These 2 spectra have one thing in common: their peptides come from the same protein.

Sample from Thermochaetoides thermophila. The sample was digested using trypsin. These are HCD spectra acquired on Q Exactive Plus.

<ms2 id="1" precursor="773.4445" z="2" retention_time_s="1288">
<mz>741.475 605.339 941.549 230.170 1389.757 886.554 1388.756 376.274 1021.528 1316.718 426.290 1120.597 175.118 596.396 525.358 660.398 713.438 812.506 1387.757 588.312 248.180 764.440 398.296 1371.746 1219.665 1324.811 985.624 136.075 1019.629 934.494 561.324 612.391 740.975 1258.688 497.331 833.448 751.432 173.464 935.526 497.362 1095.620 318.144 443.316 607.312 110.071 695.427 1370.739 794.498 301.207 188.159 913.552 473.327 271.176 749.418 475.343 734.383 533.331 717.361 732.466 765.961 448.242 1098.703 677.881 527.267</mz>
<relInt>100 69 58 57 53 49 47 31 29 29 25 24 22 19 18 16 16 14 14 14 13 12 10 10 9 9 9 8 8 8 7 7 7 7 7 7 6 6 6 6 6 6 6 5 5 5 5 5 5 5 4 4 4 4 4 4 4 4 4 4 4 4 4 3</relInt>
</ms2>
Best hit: [+229.1629]-PVVSTVEPGYLR
Chance of being right: 99%
Fragment annotation:
136.08 imm(Y)
175.12 y_1
230.17 intact tag
271.18 y_2-NH3
318.14 int. PGY
398.30 a_2
426.29 b_2
497.36 a_3
525.36 b_3
588.31 y_5-NH3
605.34 y_5
612.39 b_4
695.43 b_5-H2O
713.44 b_5
717.36 y_6-NH3
734.38 y_6
764.44 precursor-H2O++
794.50 b_6-H2O
812.51 b_6
833.45 y_7
913.55 a_7
934.49 y_8
941.55 b_7
1021.53 y_9
1095.62 b_9
1120.60 y_10
1219.67 y_11
1258.69 b_10

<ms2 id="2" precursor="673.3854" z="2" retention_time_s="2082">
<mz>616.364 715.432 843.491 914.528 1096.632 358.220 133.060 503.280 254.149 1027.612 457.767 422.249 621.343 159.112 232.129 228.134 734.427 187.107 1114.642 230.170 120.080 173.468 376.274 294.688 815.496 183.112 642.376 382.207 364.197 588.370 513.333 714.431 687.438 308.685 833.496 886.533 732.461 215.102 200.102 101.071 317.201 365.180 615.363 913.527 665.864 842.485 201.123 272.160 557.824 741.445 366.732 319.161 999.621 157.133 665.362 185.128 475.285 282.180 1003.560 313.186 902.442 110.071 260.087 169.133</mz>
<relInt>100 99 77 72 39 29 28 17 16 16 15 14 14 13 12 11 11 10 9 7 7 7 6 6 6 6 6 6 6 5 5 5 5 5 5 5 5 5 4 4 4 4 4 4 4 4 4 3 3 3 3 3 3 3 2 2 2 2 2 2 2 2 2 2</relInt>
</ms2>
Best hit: [+229.1629]-SWLVQALSVN
Chance of being right: 99%
Fragment annotation:
101.07 imm(Q)
133.06 y_1
157.13 int. AL-CO
159.11 int. SV-CO
183.11 int. LS-H2O
185.13 int. AL
187.11 int. SV
200.10 int. QA
201.12 int. LS
215.10 y_2-NH3
228.13 int. VQ
230.17 intact tag
232.13 y_2
254.15 int. ALS-H2O
272.16 int. ALS
313.19 int. QAL
317.20 b_1
319.16 y_3
475.29 a_2
503.28 b_2
588.37 a_3
616.36 b_3
687.44 a_4
715.43 b_4
815.50 a_5
843.49 b_5
886.53 a_6
914.53 b_6
999.62 a_7
1027.61 b_7
1096.63 b_8-H2O
1114.64 b_8

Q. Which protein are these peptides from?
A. Aromatic-L-amino-acid decarboxylase-like protein (CTHT_0032830, G0S5G0, Chaetomium thermophilum).

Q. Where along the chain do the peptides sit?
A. PVVSTVEPGYLR (28-39), SWLVQALSVN (338-347).

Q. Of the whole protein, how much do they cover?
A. Together they cover 22 out of 505 residues (4%).